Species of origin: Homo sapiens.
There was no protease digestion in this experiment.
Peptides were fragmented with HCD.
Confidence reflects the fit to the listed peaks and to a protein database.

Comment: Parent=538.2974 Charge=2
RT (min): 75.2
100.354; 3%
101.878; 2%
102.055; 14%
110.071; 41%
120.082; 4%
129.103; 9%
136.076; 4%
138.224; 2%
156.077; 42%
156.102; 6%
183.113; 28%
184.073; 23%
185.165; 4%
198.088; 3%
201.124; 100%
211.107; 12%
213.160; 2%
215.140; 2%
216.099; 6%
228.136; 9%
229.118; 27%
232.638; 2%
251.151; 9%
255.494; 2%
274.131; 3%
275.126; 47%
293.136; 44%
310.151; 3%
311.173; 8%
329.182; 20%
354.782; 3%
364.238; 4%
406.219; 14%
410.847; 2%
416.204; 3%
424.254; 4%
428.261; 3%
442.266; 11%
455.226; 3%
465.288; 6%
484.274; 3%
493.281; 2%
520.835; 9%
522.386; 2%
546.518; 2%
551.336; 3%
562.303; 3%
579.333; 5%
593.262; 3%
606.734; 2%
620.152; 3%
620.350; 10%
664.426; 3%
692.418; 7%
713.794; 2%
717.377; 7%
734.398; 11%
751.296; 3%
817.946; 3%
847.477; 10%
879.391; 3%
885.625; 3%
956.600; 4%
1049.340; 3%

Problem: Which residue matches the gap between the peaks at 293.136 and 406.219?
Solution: The spacing comes out at 113.083. That corresponds to leucine or isoleucine (L/I), residue mass 113.084.

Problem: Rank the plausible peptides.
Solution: EVLNTLIHH (firm)

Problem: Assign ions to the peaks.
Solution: a1 at 102.055; imm H at 110.071; y1 at 156.077; internal-VL-CO at 185.165; internal-NT-H2O at 198.088; a2 at 201.124; b2-H2O at 211.107; internal-VL at 213.160; internal-TL at 215.140; internal-NT at 216.099; internal-LN at 228.136; b2 at 229.118; internal-IH at 251.151; y2-H2O at 275.126; y2 at 293.136; internal-LNT-H2O at 311.173; internal-LNT at 329.182; internal-LIH at 364.238; y3 at 406.219; internal-LNTL at 442.266; y5 at 620.350; y6-NH3 at 717.377; y6 at 734.398; y7 at 847.477

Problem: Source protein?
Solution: F-box/WD repeat-containing protein 11 (FBXW11, Q9UKB1), residues 311 to 319.